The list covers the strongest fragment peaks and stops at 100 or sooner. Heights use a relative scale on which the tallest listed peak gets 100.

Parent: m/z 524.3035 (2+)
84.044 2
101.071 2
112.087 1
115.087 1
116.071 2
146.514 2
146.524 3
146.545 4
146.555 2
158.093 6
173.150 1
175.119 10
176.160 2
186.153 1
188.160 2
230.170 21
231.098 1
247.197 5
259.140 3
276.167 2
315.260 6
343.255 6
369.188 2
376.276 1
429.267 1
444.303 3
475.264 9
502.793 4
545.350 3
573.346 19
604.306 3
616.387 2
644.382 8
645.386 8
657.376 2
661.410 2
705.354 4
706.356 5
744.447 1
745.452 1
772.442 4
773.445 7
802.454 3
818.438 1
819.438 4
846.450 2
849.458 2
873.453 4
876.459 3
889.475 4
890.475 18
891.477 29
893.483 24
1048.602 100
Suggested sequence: [TMT6plex]-LTEAQTR
Posterior probability: 0.99
Modifications: a TMT 6/10/11-plex tag on the N-terminus; Monoisotopic mass: 1046.5923 Da; Explained intensity: 31%; Source protein: Carbamoyl-phosphate synthase [ammonia], mitochondrial (Cps1, Q8C196); Residues: 923-929; Species: Mus musculus; Precursor neutral mass: 1046.592 Da; Specificity: one end was not made by the enzyme
Interpreted peaks:
ion	m/z
immonium E-H2O	84.044
immonium Q	101.071
immonium R-NH3	112.087
y1-NH3	158.093
y1	175.119
cleaved tag	230.170
y2-NH3	259.140
y2	276.167
a1	315.260
b1	343.255
b2	444.303
y4	475.264
a3	545.350
b3	573.346
y5	604.306
a4	616.387
b4	644.382
y6	705.354
a5	744.447
b5	772.442

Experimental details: The sample was prepared from Mus musculus. Experimental condition: strain: C57BL/6J background; material: liver; tmt channels: wild type and ob/ob mouse livers. Digestion of the proteins employed trypsin. Spectra from Orbitrap Fusion Lumos. These are deconvoluted peaks, so an ion of higher charge, the precursor included, can appear at its 1+ m/z.